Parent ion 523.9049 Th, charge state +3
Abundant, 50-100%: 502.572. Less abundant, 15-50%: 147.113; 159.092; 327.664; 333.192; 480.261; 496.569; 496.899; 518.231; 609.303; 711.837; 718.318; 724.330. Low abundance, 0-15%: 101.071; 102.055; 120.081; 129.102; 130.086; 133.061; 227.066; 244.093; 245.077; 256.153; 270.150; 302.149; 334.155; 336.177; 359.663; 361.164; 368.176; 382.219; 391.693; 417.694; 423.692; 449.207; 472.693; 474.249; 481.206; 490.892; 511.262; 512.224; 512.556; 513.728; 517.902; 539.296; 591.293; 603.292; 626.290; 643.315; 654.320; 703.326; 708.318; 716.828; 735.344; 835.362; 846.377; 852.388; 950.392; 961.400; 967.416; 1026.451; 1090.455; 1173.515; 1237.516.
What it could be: {"M(ox)GRIEDQDEFWK": "almost certain, 99%"}
Elemental formula: C68H100N18O23S | Share of listed intensity explained: 74% | Cleavages seen: 10 of 11 | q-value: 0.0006 | Protein: Condensin complex subunit dpy-26 (dpy-26, G5EGE9) | Residues: 1195-1206 | Protein's organism: Caenorhabditis elegans
Annotated peaks: 101.071 is imm Q, 102.055 is imm E, 120.081 is imm F, 129.102 is y_1-18, 130.086 is y_1-17, 147.113 is y_1, 159.092 is imm W, 227.066 is internal ED-18, 244.093 is internal DQ, 245.077 is internal ED, 302.149 is b_5(2+), 333.192 is y_2, 334.155 is internal FW, 359.663 is b_6(2+), 361.164 is b_3, 417.694 is y_6-18(2+), 423.692 is b_7(2+), 472.693 is b_8-17(2+), 474.249 is b_4, 480.261 is y_3, 481.206 is b_8(2+), 502.572 is parent-64(3+), 517.902 is parent-18(3+), 518.231 is parent-17(3+), 539.296 is b_5-64, 591.293 is y_4-18, 603.292 is b_5, 609.303 is y_4, 654.320 is b_6-64, 703.326 is y_11-17(2+), 711.837 is y_11(2+), 718.318 is b_6, 724.330 is y_5, 835.362 is y_6-17, 846.377 is b_7, 852.388 is y_6, 950.392 is y_7-17, 961.400 is b_8, 967.416 is y_7, 1026.451 is b_9-64, 1090.455 is b_9, 1173.515 is b_10-64, 1237.516 is b_10

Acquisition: The sample derives from Caenorhabditis elegans. Sample details: treatment: BS3 cross-linking; dose: 0.5 mM BS3; extract: in-gel trypsin digest of cross-linked bands. Peptides were generated by digestion with trypsin. Spectra were acquired on Orbitrap Ascend.